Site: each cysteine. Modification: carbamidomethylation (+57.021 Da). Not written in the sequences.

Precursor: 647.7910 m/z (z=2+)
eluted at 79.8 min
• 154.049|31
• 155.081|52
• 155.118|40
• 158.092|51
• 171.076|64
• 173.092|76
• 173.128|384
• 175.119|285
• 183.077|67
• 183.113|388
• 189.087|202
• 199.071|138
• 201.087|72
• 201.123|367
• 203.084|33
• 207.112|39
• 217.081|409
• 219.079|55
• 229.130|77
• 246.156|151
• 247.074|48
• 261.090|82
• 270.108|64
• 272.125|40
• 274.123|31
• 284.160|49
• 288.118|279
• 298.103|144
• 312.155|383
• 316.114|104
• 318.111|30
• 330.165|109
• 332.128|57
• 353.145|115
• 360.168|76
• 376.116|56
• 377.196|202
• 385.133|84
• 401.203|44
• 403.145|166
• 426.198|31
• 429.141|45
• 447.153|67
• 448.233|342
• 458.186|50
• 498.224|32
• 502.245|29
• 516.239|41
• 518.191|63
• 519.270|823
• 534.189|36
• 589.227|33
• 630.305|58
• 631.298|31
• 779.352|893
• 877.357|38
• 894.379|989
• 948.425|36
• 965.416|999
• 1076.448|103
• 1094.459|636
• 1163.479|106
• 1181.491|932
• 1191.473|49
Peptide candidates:
1) ISEADMEAAMAR [high, 99%]
Modified residues: none
Molecular formula: C51H87N15O20S2
Monoisotopic mass: 1293.5693 Da
Mass error: -1.4 ppm
Intensity explained: 92%
Cleavages seen: 10 of 11
Protein: 3-hydroxybutyryl-CoA dehydrogenase (bhbD, Q5LVI4)
Position in protein: 59-70
Taxon: Ruegeria pomeroyi
Precursor neutral mass: 1293.567 Da
Residues whose order the peaks leave open: M6-E7
Peak identities: 175.119 (y1), 246.156 (y2), 377.196 (y3), 448.233 (y4), 519.270 (y5), 779.352 (y7), 894.379 (y8), 965.416 (y9), 1094.459 (y10), 1181.491 (y11), 201.123 (b2), 330.165 (b3), 401.203 (b4), 158.092 (y1-NH3), 229.130 (y2-NH3), 360.168 (y3-NH3), 502.245 (y5-NH3), 630.305 (y6-H2O), 877.357 (y8-NH3), 1076.448 (y10-H2O), 1163.479 (y11-H2O), 183.113 (b2-H2O), 312.155 (b3-H2O), 173.128 (a2), 173.092 (internal EA-CO), 183.077 (internal EA-H2O), 189.087 (internal SE-CO), 199.071 (internal SE-H2O), 201.087 (internal EA), 203.084 (internal AM), 217.081 (internal SE), 219.079 (internal DM-CO), 247.074 (internal DM), 261.090 (internal ME), 270.108 (internal SEA-H2O), 272.125 (internal EAA), 274.123 (internal AAM), 288.118 (internal SEA), 298.103 (internal EAD-H2O), 316.114 (internal EAD), 318.111 (internal ADM), 332.128 (internal MEA), 376.116 (internal DME), 403.145 (internal SEAD), 447.153 (internal EADM)

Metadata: Organisms in this study: Alteromonas macleodii and Ruegeria pomeroyi DSS-3. Recorded for this sample: strain: DSS-3; material: cells; medium: acetate. Digestion: trypsin. Instrument = Orbitrap Fusion.